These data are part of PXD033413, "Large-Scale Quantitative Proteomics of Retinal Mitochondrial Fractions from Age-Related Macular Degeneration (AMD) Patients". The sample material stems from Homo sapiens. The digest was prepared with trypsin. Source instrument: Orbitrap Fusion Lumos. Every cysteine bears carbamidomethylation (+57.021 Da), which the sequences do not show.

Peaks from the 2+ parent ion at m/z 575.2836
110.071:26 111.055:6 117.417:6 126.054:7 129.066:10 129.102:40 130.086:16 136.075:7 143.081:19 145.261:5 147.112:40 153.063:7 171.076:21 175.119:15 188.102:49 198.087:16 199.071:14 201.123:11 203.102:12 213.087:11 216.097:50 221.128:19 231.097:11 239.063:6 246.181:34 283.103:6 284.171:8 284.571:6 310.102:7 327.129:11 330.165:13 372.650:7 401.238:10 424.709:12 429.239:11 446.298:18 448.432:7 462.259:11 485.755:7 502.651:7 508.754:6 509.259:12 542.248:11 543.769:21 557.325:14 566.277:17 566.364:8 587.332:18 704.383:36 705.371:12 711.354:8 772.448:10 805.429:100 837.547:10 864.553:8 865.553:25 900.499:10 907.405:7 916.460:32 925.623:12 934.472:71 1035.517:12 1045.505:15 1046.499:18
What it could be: {"NTETEESLVK": "very strong, 99%"}
Modifications: none; Elemental formula: C47H80N12O21; Theoretical neutral mass: 1148.5561 Da; Share of listed intensity explained: 59%; Bonds covered: 7 of 9; Protein: Guanylate kinase (GUK1, Q16774); Order not fixed by the main ion series: S7-L8
Interpreted peaks:
y1	147.11
y2	246.18
y4	446.30
y6	704.38
y7	805.43
y8	934.47
y9	1035.52
b2	216.10
y1-H2O	129.10
y1-NH3	130.09
y5-H2O	557.33
y8-H2O	916.46
y9-H2O++	509.26
b2-H2O	198.09
b2-NH3	199.07
b3-H2O	327.13
a2	188.10
prec-H2O++	566.28
internal-SL	201.12
internal-TE-CO	203.10
internal-TE-H2O	213.09
internal-TE	231.10
internal-ESL	330.17